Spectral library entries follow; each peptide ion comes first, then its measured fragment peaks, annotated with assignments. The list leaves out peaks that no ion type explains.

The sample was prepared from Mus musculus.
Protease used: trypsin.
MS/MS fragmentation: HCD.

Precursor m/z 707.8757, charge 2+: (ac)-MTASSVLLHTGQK
- 101.071 -> 20 immonium Q
- 104.053 -> 16 immonium M
- 110.072 -> 64 immonium H
- 129.103 -> 48 y1-H2O
- 130.087 -> 17 y1-NH3
- 145.097 -> 25 internal TA-CO
- 146.064 -> 20 a1
- 147.113 -> 47 y1
- 159.077 -> 26 internal AS
- 173.092 -> 23 internal TA
- 174.059 -> 23 b1
- 239.113 -> 23 internal HT
- 257.096 -> 100 b2-H2O
- 275.106 -> 85 b2
- 328.133 -> 86 b3-H2O
- 332.192 -> 22 y3
- 346.144 -> 69 b3
- 415.165 -> 21 b4-H2O
- 433.240 -> 53 y4
- 502.197 -> 18 b5-H2O
- 552.289 -> 17 y5-H2O
- 570.300 -> 73 y5
- 601.262 -> 31 b6-H2O
- 683.384 -> 58 y6
- 796.470 -> 72 y7
- 895.536 -> 35 y8
- 982.572 -> 43 y9
- 1069.602 -> 58 y10
- 1140.647 -> 18 y11
Estimated confidence: 99%